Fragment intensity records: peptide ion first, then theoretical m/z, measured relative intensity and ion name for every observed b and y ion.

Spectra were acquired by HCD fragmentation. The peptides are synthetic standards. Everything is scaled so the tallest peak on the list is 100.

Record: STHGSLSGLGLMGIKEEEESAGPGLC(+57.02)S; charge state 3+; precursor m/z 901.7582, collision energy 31
peak(266.081, 100) y2; peak(326.146, 15) b3; peak(379.165, 7) y3; peak(383.167, 12) b4; peak(470.199, 13) b5; peak(505.767, 8) b11++;
peak(533.239, 68) y5; peak(583.283, 16) b6; peak(590.260, 54) y6; peak(599.798, 6) b13++; peak(661.297, 8) y7; peak(670.315, 14) b7;
peak(727.337, 12) b8; peak(784.909, 6) b16++; peak(840.421, 36) b9; peak(849.430, 9) b17++; peak(897.442, 31) b10; peak(1010.527, 41) b11;
peak(1021.989, 8) b20++; peak(1057.507, 7) b21++; peak(1086.018, 19) b22++; peak(1141.567, 23) b12; peak(1198.589, 20) b13; peak(1299.612, 7) b26++;
peak(1311.673, 33) b14

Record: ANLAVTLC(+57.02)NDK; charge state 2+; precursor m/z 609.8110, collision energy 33
peak(147.113, 25) y1; peak(186.087, 100) b2; peak(262.140, 7) y2; peak(299.171, 56) b3; peak(370.208, 17) b4; peak(376.183, 17) y3;
peak(469.277, 2) b5; peak(536.213, 34) y4; peak(649.297, 20) y5; peak(750.345, 65) y6; peak(849.413, 64) y7; peak(920.451, 50) y8;
peak(1033.535, 12) y9

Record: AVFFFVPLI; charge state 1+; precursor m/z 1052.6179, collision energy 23
peak(318.181, 7) b3; peak(342.239, 20) y3; peak(441.307, 12) y4; peak(465.250, 13) b4; peak(612.318, 72) b5; peak(711.386, 100) b6;
peak(921.523, 6) b8

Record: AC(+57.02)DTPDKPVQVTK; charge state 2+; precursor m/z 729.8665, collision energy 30
peak(147.113, 27) y1; peak(232.075, 47) b2; peak(248.160, 52) y2; peak(347.102, 38) b3; peak(347.229, 18) y3; peak(448.150, 37) b4;
peak(475.287, 5) y4; peak(506.295, 19) y9++; peak(556.819, 29) y10++; peak(614.333, 19) y11++; peak(656.814, 18) b12++; peak(660.229, 6) b6;
peak(671.409, 36) y6; peak(694.348, 21) y12++; peak(788.324, 6) b7; peak(799.504, 25) y7; peak(984.445, 13) b9; peak(1011.583, 100) y9;
peak(1112.631, 5) y10; peak(1211.573, 18) b11; peak(1227.658, 27) y11; peak(1312.620, 12) b12

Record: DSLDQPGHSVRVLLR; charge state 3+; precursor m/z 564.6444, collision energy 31
peak(175.119, 4) y1; peak(203.066, 11) b2; peak(288.203, 1) y2; peak(316.150, 4) b3; peak(328.732, 1) y5++; peak(378.266, 1) y6++;
peak(401.287, 1) y3; peak(421.782, 3) y7++; peak(431.177, 7) b4; peak(490.312, 2) y8++; peak(500.355, 1) y4; peak(518.822, 5) y9++;
peak(559.236, 1) b5; peak(567.349, 100) y10++; peak(596.789, 1) b11++; peak(631.378, 36) y11++; peak(646.323, 1) b12++; peak(656.289, 1) b6;
peak(688.891, 52) y12++; peak(702.865, 1) b13++; peak(745.434, 13) y13++; peak(759.407, 1) b14++; peak(788.950, 1) y14++; peak(850.369, 1) b8

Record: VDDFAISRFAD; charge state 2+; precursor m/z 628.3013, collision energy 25
peak(134.045, 5) y1; peak(205.082, 15) y2; peak(215.103, 28) b2; peak(330.130, 56) b3; peak(352.150, 7) y3; peak(452.730, 17) b8++;
peak(463.740, 3) y8++; peak(477.198, 15) b4; peak(508.251, 15) y4; peak(521.254, 2) y9++; peak(526.264, 8) b9++; peak(548.235, 30) b5;
peak(561.783, 15) b10++; peak(578.767, 1) y10++; peak(595.283, 100) y5; peak(661.319, 12) b6; peak(708.367, 89) y6; peak(748.351, 1) b7;
peak(779.405, 83) y7; peak(904.452, 14) b8; peak(926.473, 27) y8; peak(1041.500, 32) y9; peak(1051.521, 11) b9; peak(1122.558, 2) b10;
peak(1156.527, 21) y10

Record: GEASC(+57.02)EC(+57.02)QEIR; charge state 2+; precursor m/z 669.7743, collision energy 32
peak(175.119, 42) y1; peak(187.071, 100) b2; peak(258.108, 39) b3; peak(288.203, 38) y2; peak(345.140, 12) b4; peak(417.246, 23) y3;
peak(497.708, 38) y7++; peak(505.171, 3) b5; peak(541.224, 21) y8++; peak(545.304, 29) y4; peak(576.742, 13) y9++; peak(705.335, 70) y5;
peak(794.244, 2) b7; peak(834.377, 76) y6; peak(994.408, 73) y7; peak(1081.440, 68) y8; peak(1152.477, 34) y9

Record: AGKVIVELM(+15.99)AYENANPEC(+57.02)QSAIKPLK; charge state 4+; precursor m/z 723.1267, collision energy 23
peak(147.113, 5) y1; peak(257.161, 5) b3; peak(349.216, 4) b7++; peak(356.229, 8) b4; peak(357.250, 12) y3; peak(405.758, 15) b8++;
peak(469.313, 23) b5; peak(479.276, 40) b9++; peak(485.345, 7) y4; peak(514.794, 22) b10++; peak(568.382, 22) b6; peak(587.318, 4) y10++;
peak(596.326, 8) b11++; peak(621.309, 7) y16+++; peak(635.845, 45) y11++; peak(660.847, 4) b12++; peak(692.866, 32) y12++; peak(693.999, 26) y18+++;
peak(697.424, 42) b7; peak(717.869, 5) b13++; peak(728.385, 31) y13++; peak(731.694, 16) y19+++; peak(753.387, 8) b14++; peak(785.406, 63) y14++;
peak(807.731, 5) y21+++; peak(810.508, 28) b8; peak(845.426, 5) y22+++; peak(849.928, 100) y15++; peak(877.437, 5) b24+++; peak(878.449, 4) y23+++;
peak(923.456, 8) b17++; peak(931.459, 74) y16++; peak(957.544, 11) b9; peak(966.978, 96) y17++; peak(1028.581, 24) b10; peak(1040.495, 24) y18++;
peak(1044.587, 5) y9; peak(1270.682, 11) y11

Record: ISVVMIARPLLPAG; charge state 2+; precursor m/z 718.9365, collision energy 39
peak(201.123, 25) b2; peak(244.129, 100) y3; peak(300.192, 10) b3; peak(357.213, 7) y4; peak(399.260, 10) b4; peak(567.350, 9) y6;
peak(723.451, 9) y7; peak(794.488, 50) y8; peak(870.523, 10) b8; peak(907.572, 52) y9; peak(1038.613, 69) y10; peak(1080.660, 19) b10;
peak(1137.681, 45) y11; peak(1193.744, 16) b11; peak(1236.750, 9) y12; peak(1323.782, 8) y13

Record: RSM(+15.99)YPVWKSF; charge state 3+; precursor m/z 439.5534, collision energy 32
peak(166.086, 22) y1; peak(196.092, 18) b3++; peak(244.140, 10) b2; peak(253.118, 4) y2; peak(277.623, 2) b4++; peak(326.150, 1) b5++;
peak(381.213, 23) y3; peak(382.211, 11) y6++; peak(391.176, 100) b3; peak(554.239, 88) b4; peak(567.293, 21) y4; peak(666.361, 7) y5;
peak(750.360, 3) b6; peak(763.414, 10) y6; peak(936.440, 1) b7

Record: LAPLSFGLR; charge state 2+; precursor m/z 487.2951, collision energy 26
peak(175.119, 1) y1; peak(185.128, 7) b2; peak(282.181, 1) b3; peak(288.203, 1) y2; peak(345.224, 2) y3; peak(346.708, 1) y6++;
peak(395.235, 100) y7++; peak(430.753, 3) y8++; peak(482.297, 1) b5; peak(492.293, 3) y4; peak(579.325, 27) y5; peak(692.409, 8) y6;
peak(789.462, 22) y7; peak(860.499, 1) y8

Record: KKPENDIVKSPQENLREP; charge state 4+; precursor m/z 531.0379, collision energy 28
peak(116.071, 13) y1; peak(129.102, 39) b2++; peak(257.197, 4) b2; peak(257.653, 2) y4++; peak(299.171, 3) b5++; peak(314.674, 4) y5++;
peak(356.685, 29) b6++; peak(379.196, 2) y6++; peak(401.214, 23) y3; peak(412.903, 11) b11+++; peak(413.227, 22) b7++; peak(432.902, 2) y11+++;
peak(455.589, 10) b12+++; peak(462.761, 3) b8++; peak(491.751, 13) y8++; peak(498.603, 9) b13+++; peak(514.298, 25) y4; peak(535.267, 10) y9++;
peak(536.618, 2) b14+++; peak(570.325, 4) b10++; peak(597.336, 3) b5; peak(599.315, 25) y10++; peak(618.851, 13) b11++; peak(622.318, 11) y16+++;
peak(626.346, 3) b16+++; peak(628.341, 42) y5; peak(648.849, 100) y11++; peak(665.016, 10) y17+++; peak(669.360, 9) b17+++; peak(682.880, 12) b12++;
peak(705.391, 21) y12++; peak(712.362, 17) b6; peak(747.402, 6) b13++; peak(757.384, 31) y6; peak(762.904, 7) y13++; peak(825.446, 3) b7;
peak(982.495, 6) y8; peak(1069.527, 7) y9

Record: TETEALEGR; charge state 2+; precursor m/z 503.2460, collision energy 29
peak(175.119, 15) y1; peak(231.098, 70) b2; peak(232.140, 11) y2; peak(332.145, 8) b3; peak(361.183, 14) y3; peak(388.201, 8) y7++;
peak(452.722, 2) y8++; peak(461.188, 3) b4; peak(474.267, 22) y4; peak(545.304, 40) y5; peak(674.347, 26) y6; peak(775.394, 100) y7;
peak(904.437, 4) y8

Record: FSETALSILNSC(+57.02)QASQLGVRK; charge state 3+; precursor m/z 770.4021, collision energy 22
peak(235.108, 28) b2; peak(303.214, 1) y2; peak(364.150, 11) b3; peak(394.243, 1) y7++; peak(429.761, 1) y8++; peak(459.304, 2) y4;
peak(465.198, 15) b4; peak(536.235, 20) b5; peak(573.806, 5) y10++; peak(617.322, 4) y11++; peak(649.319, 14) b6; peak(674.344, 23) y12++;
peak(730.886, 47) y13++; peak(736.351, 4) b7; peak(787.428, 34) y14++; peak(830.944, 100) y15++; peak(849.435, 2) b8; peak(887.486, 88) y16++;
peak(923.004, 42) y17++; peak(962.519, 2) b9; peak(973.528, 47) y18++; peak(1038.049, 33) y19++; peak(1081.565, 19) y20++; peak(1082.047, 19) b20++;
peak(1146.605, 3) y10; peak(1233.637, 1) y11; peak(1347.680, 1) y12